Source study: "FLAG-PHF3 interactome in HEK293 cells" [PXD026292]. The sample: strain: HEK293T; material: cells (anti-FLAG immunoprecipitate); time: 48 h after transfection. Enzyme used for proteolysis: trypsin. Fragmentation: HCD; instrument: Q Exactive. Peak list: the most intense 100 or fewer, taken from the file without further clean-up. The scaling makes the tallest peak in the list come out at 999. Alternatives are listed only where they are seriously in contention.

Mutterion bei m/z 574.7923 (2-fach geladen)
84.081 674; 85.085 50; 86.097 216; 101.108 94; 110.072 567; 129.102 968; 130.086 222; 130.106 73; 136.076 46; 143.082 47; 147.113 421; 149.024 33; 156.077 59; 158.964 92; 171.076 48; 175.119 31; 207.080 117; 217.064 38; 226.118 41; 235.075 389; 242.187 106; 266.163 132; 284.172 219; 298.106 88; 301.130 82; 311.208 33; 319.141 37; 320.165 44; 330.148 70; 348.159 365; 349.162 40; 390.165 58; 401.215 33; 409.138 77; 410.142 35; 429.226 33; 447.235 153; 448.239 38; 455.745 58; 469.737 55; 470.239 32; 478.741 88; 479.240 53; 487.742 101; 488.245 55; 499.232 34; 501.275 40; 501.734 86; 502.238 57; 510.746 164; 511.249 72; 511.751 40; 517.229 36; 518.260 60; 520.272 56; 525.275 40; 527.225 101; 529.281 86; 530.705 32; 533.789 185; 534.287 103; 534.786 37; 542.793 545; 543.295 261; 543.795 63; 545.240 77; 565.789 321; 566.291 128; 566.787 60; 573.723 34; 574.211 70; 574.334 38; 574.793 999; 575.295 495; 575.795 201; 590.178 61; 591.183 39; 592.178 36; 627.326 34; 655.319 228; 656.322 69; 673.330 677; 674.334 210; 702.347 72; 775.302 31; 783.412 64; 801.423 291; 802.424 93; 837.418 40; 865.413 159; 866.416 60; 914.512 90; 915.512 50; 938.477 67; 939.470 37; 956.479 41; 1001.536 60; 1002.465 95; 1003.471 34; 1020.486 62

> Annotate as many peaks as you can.
* 147.113 = y1
* 284.172 = y2
* 447.235 = y3
* 673.330 = y5
* 801.423 = y6
* 401.215 = y6 2+
* 914.512 = y7
* 1001.536 = y8
* 501.275 = y8 2+
* 235.075 = b2
* 348.159 = b3
* 702.347 = b6
* 865.413 = b7
* 1002.465 = b8
* 501.734 = b8 2+
* 129.102 = y1-H2O
* 130.086 = y1-NH3
* 266.163 = y2-H2O
* 429.226 = y3-H2O
* 655.319 = y5-H2O
* 783.412 = y6-H2O
* 171.076 = b2-CH4SO
* 217.064 = b2-H2O
* 330.148 = b3-H2O
* 938.477 = b8-CH4SO
* 207.080 = a2
* 320.165 = a3
* 837.418 = a7
* 542.793 = parent-CH4SO 2+
* 565.789 = parent-H2O 2+
* 574.793 = parent 2+
* 242.187 = LK internal
* 301.130 = YH internal
* 390.165 = PEY internal
* 518.260 = KPEY internal
* 527.225 = PEYH internal
* 84.081 = immonium K-NH3
* 86.097 = immonium L/I
* 101.108 = immonium K
* 110.072 = immonium H
* 136.076 = immonium Y
* 85.085 = immonium K-NH3 isotope
* 130.106 = y1-H2O isotope
* 349.162 = b3 isotope
* 448.239 = y3 isotope
* 502.238 = b8 2+ isotope
* 543.295 = parent-CH4SO 2+ isotope
* 543.795 = parent-CH4SO 2+ 2nd isotope
* 566.291 = parent-H2O 2+ isotope
* 566.787 = parent-H2O 2+ 2nd isotope
* 575.295 = parent 2+ isotope
* 575.795 = parent 2+ 2nd isotope
* 656.322 = y5-H2O isotope
* 674.334 = y5 isotope
* 802.424 = y6 isotope
* 866.416 = b7 isotope
* 915.512 = y7 isotope
* 1003.471 = b8 isotope

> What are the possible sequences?
M[+15.9949]SLKPEYHK
Posterior probability: 0.99

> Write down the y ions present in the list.
y1, y2, y3, y5, y6, y7 and y8.

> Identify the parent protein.
PHD finger protein 3 (PHF3, Q92576), residues 187 to 195.

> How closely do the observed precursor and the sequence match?
Error +0.4 ppm vs. calculated m/z 574.7921.